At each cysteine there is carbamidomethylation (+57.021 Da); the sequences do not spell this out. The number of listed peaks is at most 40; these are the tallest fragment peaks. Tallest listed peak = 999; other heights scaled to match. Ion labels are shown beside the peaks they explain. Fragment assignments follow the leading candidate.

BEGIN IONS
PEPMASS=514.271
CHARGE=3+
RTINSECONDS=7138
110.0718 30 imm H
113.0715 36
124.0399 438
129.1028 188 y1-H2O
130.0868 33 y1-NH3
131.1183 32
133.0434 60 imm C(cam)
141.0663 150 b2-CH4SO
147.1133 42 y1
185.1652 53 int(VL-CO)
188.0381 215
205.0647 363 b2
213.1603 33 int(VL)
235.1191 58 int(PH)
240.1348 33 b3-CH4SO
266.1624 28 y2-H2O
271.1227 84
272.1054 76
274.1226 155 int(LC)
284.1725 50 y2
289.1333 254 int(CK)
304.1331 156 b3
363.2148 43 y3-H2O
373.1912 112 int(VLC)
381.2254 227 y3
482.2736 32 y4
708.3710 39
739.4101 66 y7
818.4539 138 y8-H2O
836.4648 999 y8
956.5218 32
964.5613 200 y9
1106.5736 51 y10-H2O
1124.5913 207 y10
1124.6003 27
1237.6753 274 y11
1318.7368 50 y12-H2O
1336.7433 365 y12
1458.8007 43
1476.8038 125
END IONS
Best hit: GM(ox)VLCKPGSITPHK
ID confidence: secure
Competing matches: none found
Intensity explained: 80%; Bonds covered: 10 of 13; Source protein: Elongation factor Tu (tuf, P56003); Protein's organism: Helicobacter pylori; Measured neutral mass: 1539.791 Da; Order not fixed by the main ion series: G1-M2, G8-I10

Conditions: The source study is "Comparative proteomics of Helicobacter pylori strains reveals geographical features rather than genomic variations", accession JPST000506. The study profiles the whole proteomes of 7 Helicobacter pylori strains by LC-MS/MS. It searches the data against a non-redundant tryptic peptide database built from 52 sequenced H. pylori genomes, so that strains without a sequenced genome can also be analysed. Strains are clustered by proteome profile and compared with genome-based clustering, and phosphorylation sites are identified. Digestion enzyme: trypsin.